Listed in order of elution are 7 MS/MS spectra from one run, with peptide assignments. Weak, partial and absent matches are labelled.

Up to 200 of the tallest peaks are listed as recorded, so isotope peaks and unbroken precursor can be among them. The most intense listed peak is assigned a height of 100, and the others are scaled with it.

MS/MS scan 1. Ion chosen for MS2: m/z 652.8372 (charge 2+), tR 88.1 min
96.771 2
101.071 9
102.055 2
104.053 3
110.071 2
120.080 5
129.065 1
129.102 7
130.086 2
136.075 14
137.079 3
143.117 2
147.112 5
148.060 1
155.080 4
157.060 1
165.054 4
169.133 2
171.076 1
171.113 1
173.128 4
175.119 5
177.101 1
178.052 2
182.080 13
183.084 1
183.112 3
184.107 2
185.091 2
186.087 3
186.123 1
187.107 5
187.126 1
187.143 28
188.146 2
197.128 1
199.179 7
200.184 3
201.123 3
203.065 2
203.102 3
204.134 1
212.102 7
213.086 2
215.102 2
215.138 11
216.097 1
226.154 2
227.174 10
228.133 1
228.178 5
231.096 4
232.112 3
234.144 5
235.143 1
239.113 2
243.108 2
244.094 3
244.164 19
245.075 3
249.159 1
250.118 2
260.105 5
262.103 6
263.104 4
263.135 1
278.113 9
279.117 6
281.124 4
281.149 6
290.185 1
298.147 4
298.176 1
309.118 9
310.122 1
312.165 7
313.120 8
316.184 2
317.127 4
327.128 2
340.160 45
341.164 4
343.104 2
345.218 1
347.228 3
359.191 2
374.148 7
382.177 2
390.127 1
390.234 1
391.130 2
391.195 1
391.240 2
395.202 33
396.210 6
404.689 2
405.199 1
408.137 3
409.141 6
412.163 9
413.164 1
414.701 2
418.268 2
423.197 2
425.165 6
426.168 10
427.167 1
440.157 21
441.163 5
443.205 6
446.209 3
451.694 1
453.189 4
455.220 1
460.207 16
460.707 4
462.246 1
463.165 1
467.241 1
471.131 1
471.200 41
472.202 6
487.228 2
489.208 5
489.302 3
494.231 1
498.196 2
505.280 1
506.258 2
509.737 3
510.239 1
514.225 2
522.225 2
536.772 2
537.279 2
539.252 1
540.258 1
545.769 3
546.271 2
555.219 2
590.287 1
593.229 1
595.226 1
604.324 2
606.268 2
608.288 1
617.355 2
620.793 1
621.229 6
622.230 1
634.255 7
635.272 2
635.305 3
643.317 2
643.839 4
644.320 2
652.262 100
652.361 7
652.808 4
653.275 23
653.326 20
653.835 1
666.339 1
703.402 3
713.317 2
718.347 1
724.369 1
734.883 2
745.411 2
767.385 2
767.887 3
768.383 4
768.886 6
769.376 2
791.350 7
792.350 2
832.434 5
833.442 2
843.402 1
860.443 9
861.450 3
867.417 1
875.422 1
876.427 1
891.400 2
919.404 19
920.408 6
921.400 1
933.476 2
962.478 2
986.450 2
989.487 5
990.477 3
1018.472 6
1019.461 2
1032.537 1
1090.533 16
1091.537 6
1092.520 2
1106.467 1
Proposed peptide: TLTEDQQAALSK 0.95
Calculated mass: 1303.6620 Da
Bond coverage: 10 of 11
Ions assigned:
147.112	y1 +K
234.144	y2 +S
347.228	y3 +L
418.268	y4 +A
489.302	y5 +A
617.355	y6 +Q
745.411	y7 +Q
860.443	y8 +D
989.487	y9 +E
1090.533	y10 +T
545.769	y10^2+
215.138	b2 +TL
316.184	b3 +T
129.102	y1-H2O
130.086	y1-NH3
197.128	b2-H2O
298.176	b3-H2O
187.143	a2
644.320	precursor-NH3^2+
101.071	imm(Q)
102.055	imm(E)
188.146	a2 isotope
546.271	y10^2+ isotope
861.450	y8 isotope
1091.537	y10 isotope

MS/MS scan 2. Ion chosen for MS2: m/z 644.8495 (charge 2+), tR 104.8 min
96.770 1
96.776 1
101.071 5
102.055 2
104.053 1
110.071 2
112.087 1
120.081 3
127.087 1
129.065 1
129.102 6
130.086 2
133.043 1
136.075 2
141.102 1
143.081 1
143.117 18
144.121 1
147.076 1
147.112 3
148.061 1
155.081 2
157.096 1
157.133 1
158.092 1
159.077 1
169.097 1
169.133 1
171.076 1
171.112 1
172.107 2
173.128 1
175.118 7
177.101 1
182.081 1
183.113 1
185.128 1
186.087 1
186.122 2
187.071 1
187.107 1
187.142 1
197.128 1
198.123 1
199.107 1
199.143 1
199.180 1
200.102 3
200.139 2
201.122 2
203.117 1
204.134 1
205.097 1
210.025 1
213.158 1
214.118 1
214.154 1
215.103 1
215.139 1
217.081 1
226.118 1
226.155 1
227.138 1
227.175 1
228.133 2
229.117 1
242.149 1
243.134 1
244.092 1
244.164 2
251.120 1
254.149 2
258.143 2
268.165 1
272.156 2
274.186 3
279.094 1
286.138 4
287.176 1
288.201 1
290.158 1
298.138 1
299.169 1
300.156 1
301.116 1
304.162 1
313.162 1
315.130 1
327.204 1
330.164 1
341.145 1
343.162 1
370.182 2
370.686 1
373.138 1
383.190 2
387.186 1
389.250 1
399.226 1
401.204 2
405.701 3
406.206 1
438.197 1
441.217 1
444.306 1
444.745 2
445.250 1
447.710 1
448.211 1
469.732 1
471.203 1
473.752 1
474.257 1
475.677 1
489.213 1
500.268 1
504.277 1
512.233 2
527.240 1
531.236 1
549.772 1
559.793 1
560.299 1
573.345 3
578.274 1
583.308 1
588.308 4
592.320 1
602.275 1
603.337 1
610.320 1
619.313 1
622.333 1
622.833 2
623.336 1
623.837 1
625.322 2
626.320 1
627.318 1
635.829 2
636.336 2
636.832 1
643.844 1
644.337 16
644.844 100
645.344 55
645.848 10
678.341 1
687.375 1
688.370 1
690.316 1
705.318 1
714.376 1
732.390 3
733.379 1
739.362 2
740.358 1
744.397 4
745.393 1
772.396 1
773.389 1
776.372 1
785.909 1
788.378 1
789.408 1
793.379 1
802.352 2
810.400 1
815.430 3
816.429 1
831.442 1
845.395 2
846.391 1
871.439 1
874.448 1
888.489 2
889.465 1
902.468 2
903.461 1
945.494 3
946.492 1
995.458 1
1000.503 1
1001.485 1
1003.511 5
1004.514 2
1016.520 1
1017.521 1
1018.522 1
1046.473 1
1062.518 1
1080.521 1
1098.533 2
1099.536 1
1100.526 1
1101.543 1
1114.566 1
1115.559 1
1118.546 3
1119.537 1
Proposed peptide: [Carbamidomethyl]-ITEVTDELRR 0.70
Ions assigned:
175.118	y1 +R
444.306	y3 +LR
573.345	y4 +E
688.370	y5 +D
789.408	y6 +T
888.489	y7 +V
444.745	y7^2+
1017.521	y8 +E
559.793	y9^2+ +T
171.112	b1 +[Carbamidomethyl]-I
272.156	b2 +T
401.204	b3 +E
500.268	b4 +V
845.395	b7 +TDE
1114.566	b9 +LR
158.092	y1-NH3
772.396	y6-NH3
1000.503	y8-NH3
1101.543	y9-NH3
254.149	b2-H2O
383.190	b3-H2O
583.308	b5-H2O
143.117	a1
244.164	a2
635.829	precursor-H2O^2+
636.336	precursor-NH3^2+
644.844	precursor^2+
330.164	TEV internal
102.055	imm(E)
112.087	imm(R-NH3)
144.121	a1 isotope
445.250	y7^2+ isotope
560.299	y9^2+ isotope
636.832	precursor-NH3^2+ isotope
645.344	precursor^2+ isotope
645.848	precursor^2+ 2nd isotope
846.391	b7 isotope
1018.522	y8 isotope

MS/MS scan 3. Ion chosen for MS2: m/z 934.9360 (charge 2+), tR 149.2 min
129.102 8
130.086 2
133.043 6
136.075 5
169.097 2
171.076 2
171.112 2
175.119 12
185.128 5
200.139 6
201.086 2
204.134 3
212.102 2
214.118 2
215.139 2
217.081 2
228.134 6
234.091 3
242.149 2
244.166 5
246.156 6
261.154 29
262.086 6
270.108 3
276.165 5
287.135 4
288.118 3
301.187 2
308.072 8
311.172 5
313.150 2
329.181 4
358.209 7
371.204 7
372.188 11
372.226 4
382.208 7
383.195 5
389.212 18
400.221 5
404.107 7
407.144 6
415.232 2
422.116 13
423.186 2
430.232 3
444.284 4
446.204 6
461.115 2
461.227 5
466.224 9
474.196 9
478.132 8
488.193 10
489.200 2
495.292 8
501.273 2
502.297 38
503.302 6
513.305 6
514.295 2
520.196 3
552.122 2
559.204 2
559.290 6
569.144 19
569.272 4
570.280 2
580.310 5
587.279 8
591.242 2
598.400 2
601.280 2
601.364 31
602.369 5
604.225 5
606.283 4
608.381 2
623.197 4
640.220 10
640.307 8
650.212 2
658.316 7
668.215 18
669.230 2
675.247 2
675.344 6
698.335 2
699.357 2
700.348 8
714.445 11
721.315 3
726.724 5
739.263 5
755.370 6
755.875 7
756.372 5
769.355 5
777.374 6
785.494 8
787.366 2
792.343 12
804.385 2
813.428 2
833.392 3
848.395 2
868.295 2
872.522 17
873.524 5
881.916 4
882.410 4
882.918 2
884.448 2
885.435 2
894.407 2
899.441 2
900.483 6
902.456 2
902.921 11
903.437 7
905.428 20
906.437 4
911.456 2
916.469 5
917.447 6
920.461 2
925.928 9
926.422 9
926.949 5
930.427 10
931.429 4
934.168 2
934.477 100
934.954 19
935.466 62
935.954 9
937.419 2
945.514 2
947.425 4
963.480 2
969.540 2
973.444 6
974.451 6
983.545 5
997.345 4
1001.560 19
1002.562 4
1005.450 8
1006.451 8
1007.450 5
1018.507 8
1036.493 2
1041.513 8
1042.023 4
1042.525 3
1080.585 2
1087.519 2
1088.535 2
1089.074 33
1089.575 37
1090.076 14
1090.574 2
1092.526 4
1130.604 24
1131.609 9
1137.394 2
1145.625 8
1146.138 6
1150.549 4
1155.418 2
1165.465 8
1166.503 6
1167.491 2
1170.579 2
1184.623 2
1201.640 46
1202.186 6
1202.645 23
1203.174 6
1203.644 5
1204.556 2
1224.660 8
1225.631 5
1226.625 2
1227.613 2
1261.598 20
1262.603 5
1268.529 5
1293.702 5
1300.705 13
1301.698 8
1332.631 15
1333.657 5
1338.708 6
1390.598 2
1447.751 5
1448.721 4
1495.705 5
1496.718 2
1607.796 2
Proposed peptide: unidentified

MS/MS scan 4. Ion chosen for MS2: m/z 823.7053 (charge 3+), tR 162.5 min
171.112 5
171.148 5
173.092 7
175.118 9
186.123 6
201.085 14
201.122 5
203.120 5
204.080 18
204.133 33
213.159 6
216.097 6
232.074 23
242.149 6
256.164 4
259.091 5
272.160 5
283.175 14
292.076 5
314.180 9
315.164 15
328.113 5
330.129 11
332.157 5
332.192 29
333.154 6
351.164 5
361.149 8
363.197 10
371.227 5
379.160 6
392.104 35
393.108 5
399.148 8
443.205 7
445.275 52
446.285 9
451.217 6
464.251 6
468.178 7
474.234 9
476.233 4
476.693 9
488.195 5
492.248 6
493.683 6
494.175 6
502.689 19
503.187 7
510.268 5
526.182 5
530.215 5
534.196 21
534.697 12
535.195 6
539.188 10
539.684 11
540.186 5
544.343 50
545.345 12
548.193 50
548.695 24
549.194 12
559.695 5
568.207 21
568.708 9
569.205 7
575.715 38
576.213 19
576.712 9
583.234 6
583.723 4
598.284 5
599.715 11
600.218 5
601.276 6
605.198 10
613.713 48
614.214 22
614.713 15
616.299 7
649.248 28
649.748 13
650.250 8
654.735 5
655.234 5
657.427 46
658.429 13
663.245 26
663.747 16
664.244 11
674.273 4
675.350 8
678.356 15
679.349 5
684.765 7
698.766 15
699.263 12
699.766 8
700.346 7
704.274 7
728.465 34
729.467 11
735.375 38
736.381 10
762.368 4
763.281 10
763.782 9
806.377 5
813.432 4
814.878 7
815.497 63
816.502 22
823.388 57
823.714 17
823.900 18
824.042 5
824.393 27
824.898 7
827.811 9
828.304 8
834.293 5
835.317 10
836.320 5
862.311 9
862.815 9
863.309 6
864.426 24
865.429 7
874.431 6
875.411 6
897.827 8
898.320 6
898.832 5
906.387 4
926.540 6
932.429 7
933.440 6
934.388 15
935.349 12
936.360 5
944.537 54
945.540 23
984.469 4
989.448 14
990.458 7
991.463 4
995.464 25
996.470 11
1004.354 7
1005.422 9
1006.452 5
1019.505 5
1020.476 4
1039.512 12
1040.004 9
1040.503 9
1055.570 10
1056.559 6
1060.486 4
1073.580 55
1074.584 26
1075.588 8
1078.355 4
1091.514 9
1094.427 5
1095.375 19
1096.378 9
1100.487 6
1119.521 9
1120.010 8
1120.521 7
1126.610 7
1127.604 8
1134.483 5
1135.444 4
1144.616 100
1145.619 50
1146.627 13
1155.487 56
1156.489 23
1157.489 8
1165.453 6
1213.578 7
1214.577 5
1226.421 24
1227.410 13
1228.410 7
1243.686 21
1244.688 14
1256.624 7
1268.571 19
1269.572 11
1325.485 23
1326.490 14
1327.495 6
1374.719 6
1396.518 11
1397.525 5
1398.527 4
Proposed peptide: C[Carbamidomethyl]AC[Carbamidomethyl]PK[Carbamidomethyl]C[Carbamidomethyl]TC[Carbamidomethyl]MVAEESAIVLQGK 0.75
Ions assigned:
204.133	y2 +GK
332.192	y3 +Q
445.275	y4 +L
544.343	y5 +V
657.427	y6 +I
728.465	y7 +A
815.497	y8 +S
944.537	y9 +E
1073.580	y10 +E
1144.616	y11 +A
1243.686	y12 +V
1374.719	y13 +M
1039.512	y18^2+
1119.521	y19^2+ +C[Carbamidomethyl]
232.074	b2 +C[Carbamidomethyl]A
392.104	b3 +C[Carbamidomethyl]
674.273	b5 +PK[Carbamidomethyl]
935.349	b7 +C[Carbamidomethyl]T
468.178	b7^2+
1095.375	b8 +C[Carbamidomethyl]
548.193	b8^2+
1226.421	b9 +M
613.713	b9^2+
1325.485	b10 +V
663.245	b10^2+
1396.518	b11 +A
698.766	b11^2+
763.281	b12^2+ +E
827.811	b13^2+ +E
186.123	y2-H2O
314.180	y3-H2O
315.164	y3-NH3
1055.570	y10-H2O
1056.559	y10-NH3
1126.610	y11-H2O
679.349	y13-NH3^2+
1078.355	b8-NH3
539.188	b8-H2O^2+
539.684	b8-NH3^2+
605.198	b9-NH3^2+
654.735	b10-NH3^2+
862.311	b14-H2O^2+
204.080	a2
171.112	VA internal
173.092	AE-CO internal
201.085	AE internal
213.159	IV internal
242.149	LQ internal
259.091	EE internal
272.160	SAI internal
283.175	PK[Carbamidomethyl] internal
292.076	C[Carbamidomethyl]M internal
330.129	AEE internal
371.227	SAIV internal
443.205	C[Carbamidomethyl]PK[Carbamidomethyl] internal
835.317	PK[Carbamidomethyl]C[Carbamidomethyl]TC[Carbamidomethyl]M internal
393.108	b3 isotope
540.186	b8-NH3^2+ isotope
545.345	y5 isotope
548.695	b8^2+ isotope
549.194	b8^2+ 2nd isotope
614.214	b9^2+ isotope
614.713	b9^2+ 2nd isotope
655.234	b10-NH3^2+ isotope
658.429	y6 isotope
663.747	b10^2+ isotope
664.244	b10^2+ 2nd isotope
699.263	b11^2+ isotope
699.766	b11^2+ 2nd isotope
729.467	y7 isotope
763.782	b12^2+ isotope
816.502	y8 isotope
836.320	PK[Carbamidomethyl]C[Carbamidomethyl]TC[Carbamidomethyl]M internal isotope
862.815	b14-H2O^2+ isotope
936.360	b7 isotope
945.540	y9 isotope
1074.584	y10 isotope
1075.588	y10 2nd isotope
1096.378	b8 isotope
1127.604	y11-H2O isotope
1145.619	y11 isotope
1146.627	y11 2nd isotope
1244.688	y12 isotope
1326.490	b10 isotope
1327.495	b10 2nd isotope
1397.525	b11 isotope
1398.527	b11 2nd isotope

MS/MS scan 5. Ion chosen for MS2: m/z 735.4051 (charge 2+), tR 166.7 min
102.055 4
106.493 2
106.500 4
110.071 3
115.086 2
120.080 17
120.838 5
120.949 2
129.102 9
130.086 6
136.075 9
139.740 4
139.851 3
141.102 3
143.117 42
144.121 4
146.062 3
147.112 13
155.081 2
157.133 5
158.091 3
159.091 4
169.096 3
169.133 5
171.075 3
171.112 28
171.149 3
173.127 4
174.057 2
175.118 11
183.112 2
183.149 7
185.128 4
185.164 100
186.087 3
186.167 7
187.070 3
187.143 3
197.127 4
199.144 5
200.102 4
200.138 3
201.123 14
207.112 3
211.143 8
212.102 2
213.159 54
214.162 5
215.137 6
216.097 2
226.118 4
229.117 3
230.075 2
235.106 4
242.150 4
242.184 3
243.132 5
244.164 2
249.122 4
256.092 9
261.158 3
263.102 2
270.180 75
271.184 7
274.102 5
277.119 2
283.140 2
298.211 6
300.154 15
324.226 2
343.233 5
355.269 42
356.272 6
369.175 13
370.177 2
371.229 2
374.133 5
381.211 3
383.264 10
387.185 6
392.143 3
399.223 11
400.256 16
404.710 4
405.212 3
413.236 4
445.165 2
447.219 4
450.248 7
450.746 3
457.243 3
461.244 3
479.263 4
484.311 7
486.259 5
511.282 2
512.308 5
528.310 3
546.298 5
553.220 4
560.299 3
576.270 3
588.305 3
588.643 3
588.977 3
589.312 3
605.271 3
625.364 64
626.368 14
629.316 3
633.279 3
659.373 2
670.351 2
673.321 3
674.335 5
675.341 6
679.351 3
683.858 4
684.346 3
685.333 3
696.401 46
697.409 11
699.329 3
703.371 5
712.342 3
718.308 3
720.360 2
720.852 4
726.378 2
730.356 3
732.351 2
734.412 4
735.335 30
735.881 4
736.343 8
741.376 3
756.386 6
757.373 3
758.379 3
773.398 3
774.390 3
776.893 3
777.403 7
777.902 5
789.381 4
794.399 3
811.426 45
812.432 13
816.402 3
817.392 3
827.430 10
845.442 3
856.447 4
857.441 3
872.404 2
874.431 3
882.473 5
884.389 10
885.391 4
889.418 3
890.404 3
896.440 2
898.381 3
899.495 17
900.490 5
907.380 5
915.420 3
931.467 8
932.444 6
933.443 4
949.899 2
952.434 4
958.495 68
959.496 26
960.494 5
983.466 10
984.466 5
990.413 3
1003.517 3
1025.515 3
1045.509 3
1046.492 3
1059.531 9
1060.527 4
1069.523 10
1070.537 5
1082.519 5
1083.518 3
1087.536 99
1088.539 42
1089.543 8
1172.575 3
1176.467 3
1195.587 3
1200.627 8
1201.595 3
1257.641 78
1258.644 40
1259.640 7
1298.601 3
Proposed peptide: LVGIEFDAPQGPVK 0.99
Calculated mass: 1468.7926 Da
Bond coverage: 11 of 13
Ions assigned:
147.112	y1 +K
343.233	y3 +PV
400.256	y4 +G
528.310	y5 +Q
625.364	y6 +P
696.401	y7 +A
811.426	y8 +D
958.495	y9 +F
1087.536	y10 +E
1200.627	y11 +I
1257.641	y12 +G
213.159	b2 +LV
270.180	b3 +G
383.264	b4 +I
512.308	b5 +E
659.373	b6 +F
845.442	b8 +DA
129.102	y1-H2O
130.086	y1-NH3
511.282	y5-NH3
794.399	y8-NH3
1069.523	y10-H2O
670.351	y13-NH3^2+
756.386	b7-H2O
827.430	b8-H2O
185.164	a2
242.184	a3
355.269	a4
484.311	a5
141.102	AP-CO internal
143.117	GI-CO internal
155.081	GP internal
158.091	QG-CO internal
169.096	AP internal
169.133	PV-CO internal
171.112	GI internal
186.087	QG internal
187.070	DA internal
197.127	PV internal
215.137	IE-CO internal
226.118	PQ internal
235.106	FD-CO internal
243.132	IE internal
249.122	EF-CO internal
263.102	FD internal
277.119	EF internal
283.140	PQG internal
300.154	GIE internal
374.133	EFD-H2O internal
392.143	EFD internal
399.223	VGIE internal
447.219	GIEF internal
102.055	imm(E)
120.080	imm(F)
144.121	GI-CO internal isotope
186.167	a2 isotope
214.162	b2 isotope
271.184	b3 isotope
356.272	a4 isotope
626.368	y6 isotope
697.409	y7 isotope
812.432	y8 isotope
959.496	y9 isotope
960.494	y9 2nd isotope
1088.539	y10 isotope
1089.543	y10 2nd isotope
1258.644	y12 isotope
1259.640	y12 2nd isotope

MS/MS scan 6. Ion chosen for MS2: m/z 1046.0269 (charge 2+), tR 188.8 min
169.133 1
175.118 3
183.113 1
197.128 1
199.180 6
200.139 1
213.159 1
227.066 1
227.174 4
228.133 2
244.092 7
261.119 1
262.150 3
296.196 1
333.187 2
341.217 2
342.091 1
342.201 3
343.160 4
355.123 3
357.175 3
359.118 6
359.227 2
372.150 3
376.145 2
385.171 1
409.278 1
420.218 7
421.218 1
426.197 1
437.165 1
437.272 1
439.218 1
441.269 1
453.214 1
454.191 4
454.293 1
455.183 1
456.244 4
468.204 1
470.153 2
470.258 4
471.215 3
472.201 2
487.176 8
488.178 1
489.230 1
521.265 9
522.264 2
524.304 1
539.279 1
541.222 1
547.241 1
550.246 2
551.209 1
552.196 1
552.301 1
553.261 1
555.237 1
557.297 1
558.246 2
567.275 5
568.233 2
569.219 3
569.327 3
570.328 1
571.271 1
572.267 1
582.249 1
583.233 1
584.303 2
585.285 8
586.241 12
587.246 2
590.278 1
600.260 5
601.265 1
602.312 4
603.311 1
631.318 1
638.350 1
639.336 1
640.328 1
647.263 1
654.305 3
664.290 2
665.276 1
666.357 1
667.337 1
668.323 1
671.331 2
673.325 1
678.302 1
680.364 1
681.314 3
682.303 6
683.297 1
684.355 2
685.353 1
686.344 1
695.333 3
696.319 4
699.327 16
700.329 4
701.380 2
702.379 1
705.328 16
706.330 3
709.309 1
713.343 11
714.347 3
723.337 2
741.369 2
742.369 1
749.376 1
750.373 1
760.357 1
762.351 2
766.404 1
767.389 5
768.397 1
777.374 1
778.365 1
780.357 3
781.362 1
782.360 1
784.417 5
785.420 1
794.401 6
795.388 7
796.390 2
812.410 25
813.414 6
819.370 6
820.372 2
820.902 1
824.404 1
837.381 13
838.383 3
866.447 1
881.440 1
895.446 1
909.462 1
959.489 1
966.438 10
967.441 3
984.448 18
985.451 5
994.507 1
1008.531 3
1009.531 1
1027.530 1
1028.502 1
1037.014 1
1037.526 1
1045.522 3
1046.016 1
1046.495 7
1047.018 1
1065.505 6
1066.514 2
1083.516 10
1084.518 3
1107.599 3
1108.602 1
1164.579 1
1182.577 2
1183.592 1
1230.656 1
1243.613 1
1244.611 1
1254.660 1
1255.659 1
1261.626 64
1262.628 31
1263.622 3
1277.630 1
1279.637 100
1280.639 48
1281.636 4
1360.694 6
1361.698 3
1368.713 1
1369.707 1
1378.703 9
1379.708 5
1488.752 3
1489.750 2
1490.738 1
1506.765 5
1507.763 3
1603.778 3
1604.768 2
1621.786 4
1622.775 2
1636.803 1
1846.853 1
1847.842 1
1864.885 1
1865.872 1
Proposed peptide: LIDQDQVPVVFGGW[Oxidation]TSASR 0.90
Calculated mass: 2090.0433 Da
Bond coverage: 17 of 18
Ions assigned:
175.118	y1 +R
262.150	y2 +S
333.187	y3 +A
420.218	y4 +S
521.265	y5 +T
723.337	y6 +W[Oxidation]
780.357	y7 +G
837.381	y8 +G
984.448	y9 +F
1083.516	y10 +V
1182.577	y11 +V
1279.637	y12 +P
640.328	y12^2+
1378.703	y13 +V
1506.765	y14 +Q
1621.786	y15 +D
1864.885	y17 +DQ
227.174	b2 +LI
342.201	b3 +D
470.258	b4 +Q
585.285	b5 +D
713.343	b6 +Q
812.410	b7 +V
909.462	b8 +P
1008.531	b9 +V
1107.599	b10 +V
1254.660	b11 +F
1368.713	b13 +GG
705.328	y6-H2O
762.351	y7-H2O
819.370	y8-H2O
966.438	y9-H2O
1065.505	y10-H2O
1164.579	y11-H2O
1261.626	y12-H2O
631.318	y12-H2O^2+
1360.694	y13-H2O
1488.752	y14-H2O
1603.778	y15-H2O
1846.853	y17-H2O
567.275	b5-H2O
695.333	b6-H2O
696.319	b6-NH3
794.401	b7-H2O
795.388	b7-NH3
199.180	a2
685.353	a6
784.417	a7
1037.014	precursor-H2O^2+
169.133	VP-CO internal
197.128	VP internal
200.139	QV-CO internal
228.133	QV internal
244.092	DQ internal
296.196	VPV internal
343.160	DQV internal
357.175	IDQ internal
359.118	DQD internal
372.150	QDQ internal
471.215	QDQV internal
472.201	IDQD internal
487.176	DQDQ internal
421.218	y4 isotope
488.178	DQDQ internal isotope
522.264	y5 isotope
706.330	y6-H2O isotope
714.347	b6 isotope
781.362	y7 isotope
782.360	y7 2nd isotope
785.420	a7 isotope
796.390	b7-NH3 isotope
813.414	b7 isotope
820.372	y8-H2O isotope
838.383	y8 isotope
967.441	y9-H2O isotope
985.451	y9 isotope
1009.531	b9 isotope
1066.514	y10-H2O isotope
1084.518	y10 isotope
1108.602	b10 isotope
1255.659	b11 isotope
1262.628	y12-H2O isotope
1263.622	y12-H2O 2nd isotope
1280.639	y12 isotope
1281.636	y12 2nd isotope
1361.698	y13-H2O isotope
1369.707	b13 isotope
1379.708	y13 isotope
1489.750	y14-H2O isotope
1507.763	y14 isotope
1604.768	y15-H2O isotope
1847.842	y17-H2O isotope

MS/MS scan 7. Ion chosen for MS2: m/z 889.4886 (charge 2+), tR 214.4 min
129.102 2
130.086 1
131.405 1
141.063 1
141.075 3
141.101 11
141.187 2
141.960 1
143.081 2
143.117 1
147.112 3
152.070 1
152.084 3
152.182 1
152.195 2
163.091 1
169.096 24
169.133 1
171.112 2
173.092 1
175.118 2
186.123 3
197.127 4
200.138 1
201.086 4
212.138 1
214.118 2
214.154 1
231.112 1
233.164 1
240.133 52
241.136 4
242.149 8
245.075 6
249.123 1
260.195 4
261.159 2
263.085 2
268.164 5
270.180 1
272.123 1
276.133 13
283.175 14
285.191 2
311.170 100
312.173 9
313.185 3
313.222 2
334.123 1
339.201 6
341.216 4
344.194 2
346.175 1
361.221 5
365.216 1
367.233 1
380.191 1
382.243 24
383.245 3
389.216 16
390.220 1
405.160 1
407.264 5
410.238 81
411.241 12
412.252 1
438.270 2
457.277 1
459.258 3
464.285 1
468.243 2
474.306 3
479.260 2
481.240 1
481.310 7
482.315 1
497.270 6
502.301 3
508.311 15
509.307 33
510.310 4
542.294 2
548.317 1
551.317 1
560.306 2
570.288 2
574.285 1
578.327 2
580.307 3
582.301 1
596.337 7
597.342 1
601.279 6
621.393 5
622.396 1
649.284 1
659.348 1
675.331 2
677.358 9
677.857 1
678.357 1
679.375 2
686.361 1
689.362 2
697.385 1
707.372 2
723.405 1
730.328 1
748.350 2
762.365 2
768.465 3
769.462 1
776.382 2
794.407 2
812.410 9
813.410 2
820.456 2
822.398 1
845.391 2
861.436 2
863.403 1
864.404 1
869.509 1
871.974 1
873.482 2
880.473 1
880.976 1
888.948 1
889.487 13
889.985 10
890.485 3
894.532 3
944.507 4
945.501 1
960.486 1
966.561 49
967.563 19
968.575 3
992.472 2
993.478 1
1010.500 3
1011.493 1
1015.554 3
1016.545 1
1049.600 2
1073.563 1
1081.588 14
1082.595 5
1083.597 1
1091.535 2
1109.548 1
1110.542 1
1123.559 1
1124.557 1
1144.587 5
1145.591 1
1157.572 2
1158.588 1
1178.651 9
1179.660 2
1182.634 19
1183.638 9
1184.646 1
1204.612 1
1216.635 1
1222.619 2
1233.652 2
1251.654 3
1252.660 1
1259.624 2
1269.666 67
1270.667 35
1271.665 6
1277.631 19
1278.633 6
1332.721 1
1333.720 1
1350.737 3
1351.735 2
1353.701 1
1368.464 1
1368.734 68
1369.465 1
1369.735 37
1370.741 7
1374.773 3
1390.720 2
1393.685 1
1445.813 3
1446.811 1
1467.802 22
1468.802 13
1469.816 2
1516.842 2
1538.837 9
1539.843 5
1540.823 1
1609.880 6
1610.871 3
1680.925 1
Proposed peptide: PAAAVVSTDPTFITFLK 0.99
Calculated mass: 1776.9662 Da
Bond coverage: 16 of 16
Ions assigned:
147.112	y1 +K
260.195	y2 +L
407.264	y3 +F
508.311	y4 +T
621.393	y5 +I
768.465	y6 +F
869.509	y7 +T
966.561	y8 +P
1081.588	y9 +D
1182.634	y10 +T
1269.666	y11 +S
1368.734	y12 +V
1467.802	y13 +V
1538.837	y14 +A
1609.880	y15 +A
1680.925	y16 +A
169.096	b2 +PA
240.133	b3 +A
311.170	b4 +A
410.238	b5 +V
509.307	b6 +V
596.337	b7 +S
697.385	b8 +T
812.410	b9 +D
1010.500	b11 +PT
1157.572	b12 +F
129.102	y1-H2O
130.086	y1-NH3
1251.654	y11-H2O
578.327	b7-H2O
679.375	b8-H2O
794.407	b9-H2O
1353.701	b14-H2O
141.101	a2
212.138	a3
283.175	a4
382.243	a5
481.310	a6
880.473	precursor-H2O^2+
889.487	precursor^2+
143.081	AA internal
143.117	AV-CO internal
171.112	AV internal
214.118	AAA internal
231.112	TF-H2O internal
233.164	FI-CO internal
242.149	AAV internal
249.123	TF internal
261.159	FI internal
270.180	AVV internal
313.185	AAAV internal
341.216	AAVV internal
346.175	PTF internal
459.258	PTFI internal
560.306	PTFIT internal
707.372	PTFITF internal
241.136	b3 isotope
312.173	b4 isotope
383.245	a5 isotope
411.241	b5 isotope
482.315	a6 isotope
510.310	b6 isotope
597.342	b7 isotope
622.396	y5 isotope
769.462	y6 isotope
813.410	b9 isotope
880.976	precursor-H2O^2+ isotope
889.985	precursor^2+ isotope
890.485	precursor^2+ 2nd isotope
967.563	y8 isotope
968.575	y8 2nd isotope
1082.595	y9 isotope
1083.597	y9 2nd isotope
1183.638	y10 isotope
1184.646	y10 2nd isotope
1252.660	y11-H2O isotope
1270.667	y11 isotope
1271.665	y11 2nd isotope
1369.735	y12 isotope
1370.741	y12 2nd isotope
1468.802	y13 isotope
1469.816	y13 2nd isotope
1539.843	y14 isotope
1610.871	y15 isotope

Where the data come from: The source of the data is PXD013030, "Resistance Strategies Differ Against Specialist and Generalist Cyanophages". Conditions of this sample: organism: Synechococcus; treatment: cyanophage infection. The digestion used trypsin. Fragment spectra were generated by HCD and measured on Q Exactive.